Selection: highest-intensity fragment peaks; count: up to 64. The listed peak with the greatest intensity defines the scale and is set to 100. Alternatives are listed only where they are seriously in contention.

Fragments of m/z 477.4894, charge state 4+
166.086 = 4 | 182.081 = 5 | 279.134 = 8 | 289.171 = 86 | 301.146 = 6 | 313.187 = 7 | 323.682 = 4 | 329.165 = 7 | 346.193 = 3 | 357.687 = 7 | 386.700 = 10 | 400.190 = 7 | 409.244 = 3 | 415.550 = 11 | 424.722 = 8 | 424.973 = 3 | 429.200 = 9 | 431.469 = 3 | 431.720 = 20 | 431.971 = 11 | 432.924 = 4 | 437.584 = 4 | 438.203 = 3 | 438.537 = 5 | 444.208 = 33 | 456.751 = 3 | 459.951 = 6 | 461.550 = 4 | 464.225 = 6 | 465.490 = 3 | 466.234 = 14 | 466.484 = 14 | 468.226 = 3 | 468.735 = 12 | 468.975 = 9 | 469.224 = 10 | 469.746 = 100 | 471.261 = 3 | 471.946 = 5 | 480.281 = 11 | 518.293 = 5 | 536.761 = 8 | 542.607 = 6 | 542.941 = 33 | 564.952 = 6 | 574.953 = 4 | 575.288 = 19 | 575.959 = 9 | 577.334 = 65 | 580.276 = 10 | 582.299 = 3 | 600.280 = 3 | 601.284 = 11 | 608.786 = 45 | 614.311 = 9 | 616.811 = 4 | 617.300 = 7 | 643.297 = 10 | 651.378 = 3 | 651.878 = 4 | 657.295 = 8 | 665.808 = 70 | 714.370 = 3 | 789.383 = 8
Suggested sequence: KFKDGYM(ox)VSSGNPAKVY
Estimated probability: 0.99
Modified residues: oxidation on M7; Formula: C86H131N21O26S; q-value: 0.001; Protein match: 40S ribosomal protein S3 (CHLRE_02g102250v5, A0A2K3E2C7); Taxon: Chlamydomonas reinhardtii; Neutral mass: 1905.928 Da; Peptide ends: one end was not made by the enzyme
Assignments:
mz,ion
182.081,y1
289.171,y5^2
329.165,b8^3
346.193,y6^2
409.244,y3
444.208,b12^3
480.281,y4
536.761,b9^2
542.941,b15^3
575.959,b16^3
577.334,y5
580.276,b10^2
608.786,b11^2
657.295,b12-17^2
665.808,b12^2

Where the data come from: Species sampled: Chlamydomonas reinhardtii. Sample conditions: run type: fraction series; strain: UTEX 90; material: whole-cell native extract; treatment: DSSO crosslinking (0.5 mM, 1 hour); extract: size exclusion chromatography fraction of native extract; fraction: SEC fraction 6. The protein sample was treated with chymotrypsin for digestion. Instrument used: Orbitrap Fusion Lumos. Fragmentation used: CID.